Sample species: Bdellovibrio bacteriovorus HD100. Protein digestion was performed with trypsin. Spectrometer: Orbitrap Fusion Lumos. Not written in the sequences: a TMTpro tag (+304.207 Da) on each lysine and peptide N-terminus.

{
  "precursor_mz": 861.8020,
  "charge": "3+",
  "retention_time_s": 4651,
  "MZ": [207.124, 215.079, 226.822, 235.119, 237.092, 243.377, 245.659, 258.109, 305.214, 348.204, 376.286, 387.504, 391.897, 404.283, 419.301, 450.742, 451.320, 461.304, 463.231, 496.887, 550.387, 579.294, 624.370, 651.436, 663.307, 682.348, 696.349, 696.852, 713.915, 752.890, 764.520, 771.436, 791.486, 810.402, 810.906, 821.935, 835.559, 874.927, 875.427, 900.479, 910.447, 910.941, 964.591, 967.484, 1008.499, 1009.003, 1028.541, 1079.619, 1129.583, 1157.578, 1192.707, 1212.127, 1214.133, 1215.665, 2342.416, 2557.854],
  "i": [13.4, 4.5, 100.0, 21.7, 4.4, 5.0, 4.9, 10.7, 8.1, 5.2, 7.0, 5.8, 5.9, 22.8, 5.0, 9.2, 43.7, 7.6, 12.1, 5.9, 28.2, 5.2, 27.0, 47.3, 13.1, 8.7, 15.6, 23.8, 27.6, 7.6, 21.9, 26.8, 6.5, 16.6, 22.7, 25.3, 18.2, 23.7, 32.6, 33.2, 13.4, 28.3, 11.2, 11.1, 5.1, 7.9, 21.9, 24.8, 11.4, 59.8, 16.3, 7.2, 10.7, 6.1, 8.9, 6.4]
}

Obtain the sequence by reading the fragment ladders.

Charge 3+ and m/z 861.8020 put the neutral mass of the precursor at 2582.384 Da.

For the y series, read from the C-terminus and start from water plus a proton (19.018):
y1 451.320: +432.302 = K(+304.21)
y2 550.387: +99.067 = V
y3 651.436: +101.049 = T
y4 764.520: +113.084 = L/I
y5 835.559: +71.039 = A
y6 964.591: +129.032 = E
y7 1079.619: +115.028 = D
y8 1192.707: +113.088 = L/I
Step from the last y ion to MH+: 1390.68 = a gap (residues unknown)

b ions, from the N-terminus, starting at a proton (1.007):
b1 404.283: +403.276 = V with the terminal +304.21
b2 461.304: +57.021 = G
b3 624.370: +163.066 = Y
b4 771.436: +147.066 = F
b5 900.479: +129.043 = E
b6 1028.541: +128.062 = Q
b7 1157.578: +129.037 = E

Given the precursor mass, the b ion at 1157.578 and the y ion at 1192.707 break bonds that are 234.11 apart: maybe A + Y, or F + S, or H + P; order not shown

Result: VGYFEQE(234.11 Da)LDEALTVK, incomplete where a mass is shown. L stands for leucine or isoleucine, which have the same mass.

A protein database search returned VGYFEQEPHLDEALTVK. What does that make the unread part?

PH accounts for the 234.11 gap (calc. 234.112).
Whole peptide: calculated 2582.388 Da, measured 2582.384.

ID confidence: near certain
Fragment assignments: 1157.58 b7, 651.44 y3, 451.32 y1, 900.48 b5, 875.43 b12^2+i, 910.94 b13^2+i, 550.39 y2, 713.92 y10^2, 624.37 b3, 771.44 b4, 1079.62 y7, 696.85 b9^2+i, 874.93 b12^2, 404.28 b1, 810.91 b11^2+i, 764.52 y4, 1028.54 b6, 235.12 int(PH), 835.56 y5, 810.40 b11^2, 1192.71 y8, 696.35 b9^2, 207.12 int(PH-28), 910.45 b13^2, 663.31 int(PHLDEA), 463.23 int(PHLD), 1129.58 a7, 964.59 y6, 258.11 int(EQ), 305.21 tag ion, 1009.00 b15-17^2, 752.89 b10^2, 461.30 b2, 376.29 a1, 348.20 int(PHL), 1008.50 b15-18^2